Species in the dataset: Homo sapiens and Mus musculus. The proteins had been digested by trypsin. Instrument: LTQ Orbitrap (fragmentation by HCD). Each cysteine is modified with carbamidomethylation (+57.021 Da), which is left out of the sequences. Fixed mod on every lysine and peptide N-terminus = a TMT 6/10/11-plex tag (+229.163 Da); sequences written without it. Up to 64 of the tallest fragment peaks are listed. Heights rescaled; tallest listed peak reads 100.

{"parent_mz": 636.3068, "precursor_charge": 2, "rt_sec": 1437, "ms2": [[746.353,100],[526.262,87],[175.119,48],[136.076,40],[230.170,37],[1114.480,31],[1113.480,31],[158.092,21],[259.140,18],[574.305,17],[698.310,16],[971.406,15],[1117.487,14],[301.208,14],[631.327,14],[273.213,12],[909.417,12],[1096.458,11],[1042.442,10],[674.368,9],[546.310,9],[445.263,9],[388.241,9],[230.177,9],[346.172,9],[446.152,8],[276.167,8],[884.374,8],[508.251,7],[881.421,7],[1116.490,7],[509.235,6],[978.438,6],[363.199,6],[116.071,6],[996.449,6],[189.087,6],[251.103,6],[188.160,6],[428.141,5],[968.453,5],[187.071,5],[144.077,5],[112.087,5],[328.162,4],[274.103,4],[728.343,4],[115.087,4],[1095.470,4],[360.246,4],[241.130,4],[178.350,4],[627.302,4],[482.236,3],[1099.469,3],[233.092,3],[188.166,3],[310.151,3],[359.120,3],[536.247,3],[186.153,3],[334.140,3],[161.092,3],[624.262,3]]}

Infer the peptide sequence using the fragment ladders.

The 2+ precursor ion, m/z 636.3068, has neutral mass 1270.599 Da.

y series, C-terminal residue first, counted from water plus a proton (19.018):
y1 175.119: +156.101 = R
y2 276.167: +101.048 = T
y3 363.199: +87.032 = S
y4 526.262: +163.063 = Y
y6 698.310: +172.048 = possibly D + G
y? 884.374: +186.064 = possibly W, or A + D, or E + G
y? 971.406: +87.032 = S
From: last y ion; to: whole peptide (MH+); difference: 300.20 = A with the terminal +229.16

b series, read from the N-terminus, starting from a proton (1.007):
b1 301.208: +300.201 = A with the terminal +229.16
b2 388.241: +87.033 = S
b3 445.263: +57.022 = G
b4 574.305: +129.042 = E
b5 631.327: +57.022 = G
b6 746.353: +115.026 = D
b7 909.417: +163.064 = Y
b8 996.449: +87.032 = S
MH+ less water exceeds the last b ion by 257.15, corresponding to possibly R + T

So the match is ASGEGDYSTR, and its mass works out to 1270.599 Da.

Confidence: 99%
Matched peaks: {"y1 +R": 175.119, "y2 +T": 276.167, "y3 +S": 363.199, "y4 +Y": 526.262, "y6 +GD": 698.310, "y8 +GE": 884.374, "y9 +S": 971.406, "b1 +A": 301.208, "b2 +S": 388.241, "b3 +G": 445.263, "b4 +E": 574.305, "b5 +G": 631.327, "b6 +D": 746.353, "b7 +Y": 909.417, "b8 +S": 996.449, "y1-17": 158.092, "y2-17": 259.140, "y3-17": 346.172, "y4-18": 508.251, "y4-17": 509.235, "y5-17": 624.262, "b6-18": 728.343, "b8-18": 978.438, "a1": 273.213, "a2": 360.246, "a4": 546.310, "a7": 881.421, "a8": 968.453, "precursor-18^2+": 627.302, "internal ST-28": 161.092, "internal GE": 187.071, "internal ST": 189.087, "internal YS-18": 233.092, "internal YS": 251.103, "internal SGE": 274.103, "internal GEGD": 359.120, "imm. R-17": 112.087, "imm. Y": 136.076, "intact tag": 230.170}